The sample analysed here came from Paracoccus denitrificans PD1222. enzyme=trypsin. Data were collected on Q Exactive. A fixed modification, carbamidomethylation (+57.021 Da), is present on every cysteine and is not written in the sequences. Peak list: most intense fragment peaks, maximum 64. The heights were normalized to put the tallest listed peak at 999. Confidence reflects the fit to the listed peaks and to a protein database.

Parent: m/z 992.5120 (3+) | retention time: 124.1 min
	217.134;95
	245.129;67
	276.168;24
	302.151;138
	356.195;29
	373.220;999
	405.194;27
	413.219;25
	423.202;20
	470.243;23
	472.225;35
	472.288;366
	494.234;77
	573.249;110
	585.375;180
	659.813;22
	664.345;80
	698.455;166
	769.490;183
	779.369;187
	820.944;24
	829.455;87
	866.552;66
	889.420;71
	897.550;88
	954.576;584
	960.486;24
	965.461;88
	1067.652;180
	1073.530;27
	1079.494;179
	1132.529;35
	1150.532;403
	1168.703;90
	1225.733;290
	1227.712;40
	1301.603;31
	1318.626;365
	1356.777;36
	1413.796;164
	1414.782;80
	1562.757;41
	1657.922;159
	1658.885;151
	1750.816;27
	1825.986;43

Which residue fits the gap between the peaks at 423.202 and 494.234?
The spacing comes out at 71.032. That corresponds to alanine (A), residue mass 71.037.

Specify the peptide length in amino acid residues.
A total of 29 residues.

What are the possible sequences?
VADHAGLDWNAPAPFGMGTLGQALLVPTR 99%

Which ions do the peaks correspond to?
internal PF-CO 217.134 | internal PF 245.129 | y2 276.168 | internal PFG 302.151 | y3-NH3 356.195 | y3 373.220 | b4-H2O 405.194 | internal PAPF 413.219 | b4 423.202 | internal PAPFG 470.243 | y4 472.288 | b5 494.234 | y5 585.375 | b13 2+ 659.813 | b7 664.345 | y6 698.455 | y7 769.490 | b8 779.369 | y16-NH3 2+ 820.944 | y16 2+ 829.455 | y8 897.550 | y9 954.576 | b9 965.461 | y10 1067.652 | b10 1079.494 | b11-H2O 1132.529 | b11 1150.532 | y11 1168.703 | y12 1225.733 | b13-NH3 1301.603 | b13 1318.626 | y13 1356.777 | y14 1413.796 | b15 1562.757 | y16 1657.922 | b17 1750.816 | y18 1825.986

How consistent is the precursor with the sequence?
The theoretical value, m/z 992.5114, yields a relative error of +0.6 ppm.

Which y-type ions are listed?
y2, y3, y4, y5, y6, y7, y8, y9, y10, y11, y12, y13, y14, y16 and y18.

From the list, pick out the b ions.
b4, b5, b7, b8, b9, b10, b11, b13, b15 and b17.

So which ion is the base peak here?
For m/z 373.220, the assignment is y3: the last 3 residues (PTR), charge 1+.